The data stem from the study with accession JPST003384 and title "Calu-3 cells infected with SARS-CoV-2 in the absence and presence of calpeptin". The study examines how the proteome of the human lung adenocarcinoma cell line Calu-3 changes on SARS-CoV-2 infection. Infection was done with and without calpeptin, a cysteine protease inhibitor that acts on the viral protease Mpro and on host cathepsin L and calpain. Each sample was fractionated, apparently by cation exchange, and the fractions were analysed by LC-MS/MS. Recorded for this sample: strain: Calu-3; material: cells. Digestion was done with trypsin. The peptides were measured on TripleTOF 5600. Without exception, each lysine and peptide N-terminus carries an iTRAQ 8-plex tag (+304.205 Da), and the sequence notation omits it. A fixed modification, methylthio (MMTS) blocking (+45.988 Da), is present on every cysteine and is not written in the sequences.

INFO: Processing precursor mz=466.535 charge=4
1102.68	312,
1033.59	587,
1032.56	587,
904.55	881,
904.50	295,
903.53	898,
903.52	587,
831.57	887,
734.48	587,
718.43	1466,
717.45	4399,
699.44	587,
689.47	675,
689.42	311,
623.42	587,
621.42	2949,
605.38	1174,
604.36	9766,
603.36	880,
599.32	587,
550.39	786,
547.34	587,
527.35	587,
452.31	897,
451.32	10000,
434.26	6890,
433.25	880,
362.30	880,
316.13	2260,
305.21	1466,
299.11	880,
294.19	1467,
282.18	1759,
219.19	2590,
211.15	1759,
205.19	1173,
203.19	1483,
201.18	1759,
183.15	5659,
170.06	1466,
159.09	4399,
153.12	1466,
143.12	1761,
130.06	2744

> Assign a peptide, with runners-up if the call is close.
  ELGIWEPLAVK (0.99)

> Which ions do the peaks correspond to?
immonium W	159.09
internal WE	316.13
b1	434.26
y1	451.32
b2	547.34
y2	550.39
b3	604.36
y3	621.42
b4-H2O	699.44
b4	717.45
y5	831.57
b5	903.53
b6	1032.56

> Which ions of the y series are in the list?
y1, y2, y3 and y5.